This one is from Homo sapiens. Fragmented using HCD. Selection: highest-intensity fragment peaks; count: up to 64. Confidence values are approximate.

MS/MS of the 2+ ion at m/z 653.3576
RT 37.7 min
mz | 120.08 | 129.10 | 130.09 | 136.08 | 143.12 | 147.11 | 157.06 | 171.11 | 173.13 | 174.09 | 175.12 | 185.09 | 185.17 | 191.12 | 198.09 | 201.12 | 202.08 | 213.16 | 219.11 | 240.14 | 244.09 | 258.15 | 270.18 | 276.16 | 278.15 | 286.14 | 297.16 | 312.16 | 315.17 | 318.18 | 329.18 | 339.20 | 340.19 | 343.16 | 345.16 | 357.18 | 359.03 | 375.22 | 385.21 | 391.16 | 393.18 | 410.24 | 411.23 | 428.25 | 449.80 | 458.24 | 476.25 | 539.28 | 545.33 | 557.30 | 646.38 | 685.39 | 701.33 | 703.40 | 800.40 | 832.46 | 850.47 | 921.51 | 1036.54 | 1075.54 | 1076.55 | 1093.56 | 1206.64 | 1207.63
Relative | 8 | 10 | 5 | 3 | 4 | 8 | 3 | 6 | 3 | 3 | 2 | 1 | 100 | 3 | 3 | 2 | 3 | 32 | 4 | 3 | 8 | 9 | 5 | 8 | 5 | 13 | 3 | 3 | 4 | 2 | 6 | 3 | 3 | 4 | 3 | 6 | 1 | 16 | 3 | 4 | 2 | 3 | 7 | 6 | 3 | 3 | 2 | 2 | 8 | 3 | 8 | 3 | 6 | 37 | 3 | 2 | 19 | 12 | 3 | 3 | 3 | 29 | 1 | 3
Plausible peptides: {"VLGDAFGTGIVEK": "near certain, 99%"}
Monoisotopic mass: 1304.6976 Da
Precursor error: +2.3 ppm
Bonds covered: 11 of 12
Protein: Excitatory amino acid transporter 3 (SLC1A1, P43005)
Precursor neutral mass: 1304.701 Da
Stretches of unproven order: G9-I10
Matched peaks:
- 185.17: a2
- 703.40: y7
- 213.16: b2
- 1093.56: y11
- 850.47: y8
- 375.22: y3
- 286.14: internal LGD
- 921.51: y9
- 129.10: y1-H2O
- 258.15: y2-H2O
- 120.08: imm F
- 276.16: y2
- 244.09: internal GDA
- 646.38: y6
- 545.33: y5
- 147.11: y1
- 329.18: internal GTGI
- 357.18: internal LGDA
- 171.11: internal LG
- 270.18: b3
- 130.09: y1-NH3
- 219.11: internal AF
- 391.16: internal GDAF
- 143.12: internal LG-CO
- 685.39: y7-H2O
- 385.21: b4
- 1036.54: y10
- 800.40: b9-H2O
- 191.12: internal AF-CO
- 1076.55: y11-H2O isotope
- 1075.54: y11-H2O
- 832.46: y8-H2O
- 1206.64: y12